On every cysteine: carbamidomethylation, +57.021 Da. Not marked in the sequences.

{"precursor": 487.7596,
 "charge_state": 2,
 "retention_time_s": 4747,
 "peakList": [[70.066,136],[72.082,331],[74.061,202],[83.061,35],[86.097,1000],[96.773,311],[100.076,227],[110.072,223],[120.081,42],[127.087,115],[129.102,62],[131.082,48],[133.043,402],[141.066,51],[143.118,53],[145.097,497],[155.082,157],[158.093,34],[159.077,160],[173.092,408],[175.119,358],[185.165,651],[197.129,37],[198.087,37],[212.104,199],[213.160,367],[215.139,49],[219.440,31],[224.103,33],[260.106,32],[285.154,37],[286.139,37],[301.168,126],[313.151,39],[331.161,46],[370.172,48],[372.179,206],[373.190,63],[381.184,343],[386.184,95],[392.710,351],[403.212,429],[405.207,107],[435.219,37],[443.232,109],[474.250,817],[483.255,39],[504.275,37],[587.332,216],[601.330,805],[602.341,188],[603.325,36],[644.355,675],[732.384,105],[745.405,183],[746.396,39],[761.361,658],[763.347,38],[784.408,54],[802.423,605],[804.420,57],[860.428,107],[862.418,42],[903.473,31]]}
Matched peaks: y1 (175.119); y3 (403.212); y4 (474.250); y5 (587.332); y6 (644.355); y7 (745.405); y8 (802.423); y9 (903.473); b2 (173.092); b4 (331.161); y1-NH3 (158.093); y3-NH3 (386.184); y8-H2O (784.408); y8-H2O++ (392.710); y9-H2O++ (443.232); b2-H2O (155.082); b3-H2O (212.104); b4-H2O (313.151); b5-H2O (370.172); b6-H2O (483.255); a2 (145.097); internal-TG-CO (131.082); internal-TG-H2O (141.066); internal-TG (159.077); immonium P (70.066); immonium T (74.061); immonium L/I (86.097)
Potential peptides:
- ATGTGIAPMR | 99%
Modifications: none
Precursor mass error: +3.2 ppm
Matched intensity: 53%
Termini: one end was not made by the enzyme
Order not fixed by the main ion series: P8-M9

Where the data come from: For digestion, trypsin was used. Mass spectrometer Q Exactive, fragmentation HCD.